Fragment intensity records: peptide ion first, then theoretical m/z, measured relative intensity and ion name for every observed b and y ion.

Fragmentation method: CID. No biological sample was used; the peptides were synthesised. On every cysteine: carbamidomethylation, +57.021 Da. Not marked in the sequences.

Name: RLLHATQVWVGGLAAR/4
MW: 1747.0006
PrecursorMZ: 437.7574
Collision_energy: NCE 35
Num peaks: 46
159.100 5 y3^2
174.117 1 b4^3
175.119 5 y1
192.142 1 b3^2
197.796 2 b5^3
215.642 8 y4^2
231.478 1 b6^3
244.153 9 y5^2
246.156 10 y2
270.192 4 b2
272.664 29 y6^2
274.164 2 b7^3
307.187 2 b8^3
317.193 33 y3
322.198 19 y7^2
369.214 100 b9^3
383.277 1 b3
402.237 91 b10^3
415.238 9 y8^2
421.244 52 b11^3
430.277 9 y4
440.251 1 b12^3
455.918 3 y13^3
460.277 21 b8^2
477.945 24 b13^3
487.299 20 y5
493.612 2 y14^3
501.625 11 b14^3
520.335 4 b4
525.304 5 b15^3
528.801 3 y10^2
531.307 3 y15^3
544.320 80 y6
553.317 52 b9^2
579.325 5 y11^2
591.373 4 b5
602.851 39 b10^2
631.362 23 b11^2
643.389 13 y7
659.873 33 b12^2
683.373 1 y13^2
692.420 1 b6
716.415 5 b13^2
787.452 1 b15^2
796.457 1 y15^2
919.547 1 b8

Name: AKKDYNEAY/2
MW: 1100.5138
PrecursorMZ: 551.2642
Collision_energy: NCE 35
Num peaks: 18
182.081 21 y1
200.139 14 b2
253.118 9 y2
328.234 6 b3
382.161 1 y3
425.209 9 b7^2
443.261 9 b4
451.698 57 y7^2
460.727 100 b8^2
496.204 20 y4
515.746 8 y8^2
606.325 12 b5
659.267 11 y5
720.367 8 b6
774.294 3 y6
849.410 23 b7
902.389 27 y7
920.447 13 b8

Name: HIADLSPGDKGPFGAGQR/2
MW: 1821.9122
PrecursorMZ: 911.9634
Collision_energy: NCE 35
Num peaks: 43
303.178 1 y2
322.187 3 b3
360.199 3 y3
431.236 2 y4
437.214 25 b4
459.251 2 y9^2
488.258 6 y5
516.765 2 y10^2
545.275 1 y11^2
546.278 1 b11^2
550.298 20 b5
635.326 2 y6
637.318 42 y13^2
637.330 42 b6
668.338 2 b13^2
693.860 14 y14^2
732.367 11 b15^2
732.379 11 y7
734.383 8 b7
751.373 8 y15^2
760.878 1 b16^2
786.892 50 y16^2
789.400 36 y8
791.405 7 b8
843.434 22 y17^2
906.432 1 b9
917.495 38 y9
1032.522 5 y10
1034.526 11 b10
1089.544 8 y11
1091.548 5 b11
1186.596 100 y12
1188.601 5 b12
1273.628 47 y13
1335.669 4 b13
1386.712 37 y14
1392.691 2 b14
1463.728 3 b15
1501.739 11 y15
1520.749 1 b16
1572.776 21 y16
1648.808 3 b17
1685.861 1 y17

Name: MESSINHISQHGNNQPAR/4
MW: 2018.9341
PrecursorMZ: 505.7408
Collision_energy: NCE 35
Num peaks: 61
172.108 1 y3^2
175.119 1 y1
236.137 1 y4^2
246.156 1 y2
261.090 7 b2
293.159 1 y5^2
298.483 1 y8^3
341.169 1 y9^3
343.209 3 y3
348.122 1 b3
350.180 1 y6^2
370.180 1 y10^3
378.691 1 y7^2
400.174 1 b7^2
407.874 1 y11^3
422.196 1 b11^3
435.154 1 b4
441.203 1 b12^3
447.220 1 y8^2
453.561 2 y12^3
456.716 2 b8^2
471.267 1 y4
479.218 1 b13^3
491.575 2 y13^3
500.232 1 b9^2
511.250 1 y9^2
517.232 1 b14^3
529.270 2 y14^3
548.238 1 b5
554.766 8 y10^2
558.280 5 y15^3
559.918 2 b15^3
564.261 1 b10^2
585.310 1 y5
587.291 100 y16^3
592.269 1 b16^3
611.308 4 y11^2
615.948 1 b17^3
630.305 50 y17^3
632.791 1 b11^2
661.301 1 b12^2
662.281 1 b6
679.837 1 y12^2
699.353 1 y6
718.323 1 b13^2
736.859 1 y13^2
756.375 1 y7
775.344 1 b14^2
793.401 1 y14^2
799.340 1 b7
836.917 1 y15^2
839.374 1 b15^2
880.433 1 y16^2
887.900 1 b16^2
893.434 1 y8
912.424 1 b8
923.418 1 b17^2
944.954 1 y17^2
1021.492 1 y9
1127.515 1 b10
1221.608 1 y11

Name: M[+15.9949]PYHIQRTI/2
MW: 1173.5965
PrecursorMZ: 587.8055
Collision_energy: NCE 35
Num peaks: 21
233.150 3 y2
245.095 16 b2
259.158 1 y4^2
273.112 2 b4^2
384.230 54 y6^2
389.251 21 y3
408.159 29 b3
465.761 90 y7^2
471.734 39 b7^2
514.288 27 y8^2
517.309 71 y4
522.258 60 b8^2
545.218 28 b4
630.393 78 y5
658.302 23 b5
767.452 100 y6
786.360 9 b6
930.516 24 y7
942.461 1 b7
1027.568 12 y8
1043.509 1 b8

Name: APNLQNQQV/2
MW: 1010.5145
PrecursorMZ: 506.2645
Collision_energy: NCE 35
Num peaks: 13
169.097 1 b2
246.145 16 y2
283.140 1 b3
374.203 12 y3
396.224 22 b4
488.246 100 y4
524.283 75 b5
616.305 11 y5
638.326 15 b6
729.389 8 y6
766.384 38 b7
894.443 38 b8
940.485 1 y8

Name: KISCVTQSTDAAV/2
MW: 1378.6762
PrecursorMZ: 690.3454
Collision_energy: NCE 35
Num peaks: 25
242.186 1 b2
260.160 2 y3
329.218 3 b3
345.186 1 b6^2
375.187 5 y4
409.215 1 b7^2
476.235 4 y5
489.249 7 b4
503.255 4 b9^2
560.769 10 b10^2
563.267 13 y6
588.317 43 b5
596.287 49 b11^2
631.806 100 b12^2
792.373 19 y8
817.424 27 b7
891.442 2 y9
904.456 7 b8
1005.503 9 b9
1051.472 3 y10
1120.530 9 b10
1138.505 4 y11
1191.567 20 b11
1251.589 1 y12
1262.604 4 b12

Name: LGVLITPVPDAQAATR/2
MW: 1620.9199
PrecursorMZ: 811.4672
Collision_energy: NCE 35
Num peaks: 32
270.181 3 b3
276.167 1 y2
347.204 1 y3
383.265 11 b4
415.212 1 y8^2
418.241 1 y4
496.349 20 b5
513.272 2 y10^2
546.299 2 y5
563.796 6 y11^2
597.397 23 b6
617.337 4 y6
620.338 1 y12^2
676.880 6 y13^2
694.450 2 b7
726.414 4 y14^2
732.363 2 y7
754.925 4 y15^2
793.518 60 b8
829.416 23 y8
890.571 1 b9
928.485 4 y9
1005.598 2 b10
1025.537 100 y10
1076.635 1 b11
1126.585 60 y11
1204.694 1 b12
1239.669 11 y12
1275.731 1 b13
1346.768 1 b14
1352.753 1 y13
1447.816 1 b15

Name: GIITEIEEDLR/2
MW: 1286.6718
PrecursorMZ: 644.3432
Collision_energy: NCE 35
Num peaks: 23
284.197 13 b3
288.203 22 y2
331.161 1 y5^2
385.245 14 b4
387.703 1 y6^2
403.230 18 y3
452.225 1 y7^2
502.748 6 y8^2
514.287 33 b5
532.273 39 y4
559.290 74 y9^2
615.832 2 y10^2
627.371 40 b6
661.315 75 y5
756.414 29 b7
774.399 100 y6
885.456 19 b8
903.442 45 y7
1000.483 15 b9
1004.490 81 y8
1113.567 16 b10
1117.573 14 y9
1230.658 1 y10

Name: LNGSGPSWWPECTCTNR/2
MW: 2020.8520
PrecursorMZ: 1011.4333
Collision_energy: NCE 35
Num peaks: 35
289.162 1 y2
372.188 1 b4
390.210 1 y3
429.209 1 b5
519.211 1 y8^2
526.262 1 b6
550.240 2 y4
612.250 1 y9^2
613.294 1 b7
651.288 5 y5
705.290 1 y10^2
748.806 1 y11^2
797.332 5 y12^2
799.373 4 b8
811.319 6 y6
825.843 5 y13^2
869.359 4 y14^2
897.870 16 y15^2
940.361 4 y7
954.891 2 y16^2
985.453 9 b9
1037.414 100 y8
1082.505 1 b10
1211.548 1 b11
1223.493 43 y9
1371.579 1 b12
1409.573 6 y10
1472.626 1 b13
1496.604 1 y11
1593.657 3 y12
1632.657 1 b14
1650.679 2 y13
1733.705 1 b15
1794.732 1 y15
1847.748 1 b16

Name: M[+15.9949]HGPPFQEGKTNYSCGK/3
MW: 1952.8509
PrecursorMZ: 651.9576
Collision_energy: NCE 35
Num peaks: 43
204.134 3 y2
220.092 1 b4^2
226.102 2 y4^2
285.102 11 b2
342.123 10 b3
342.152 10 b6^2
364.165 2 y3
406.181 2 b7^2
415.179 1 y7^2
439.176 2 b4
451.197 4 y4
470.703 3 b8^2
479.227 3 y8^2
499.213 2 b9^2
507.737 8 y9^2
536.229 3 b5
563.261 6 b10^2
572.259 5 y10^2
613.785 13 b11^2
614.260 13 y5
636.288 12 y11^2
670.806 2 b12^2
683.297 4 b6
728.303 7 y6
752.338 3 b13^2
758.348 6 y13^2
806.875 62 y14^2
811.356 5 b7
829.351 15 y7
835.386 100 y15^2
875.869 4 b15^2
903.915 12 y16^2
904.380 12 b16^2
940.398 5 b8
957.446 2 y8
997.420 3 b9
1014.467 3 y9
1125.515 1 b10
1143.510 2 y10
1271.568 1 y11
1340.605 1 b12
1418.637 1 y12
1515.690 1 y13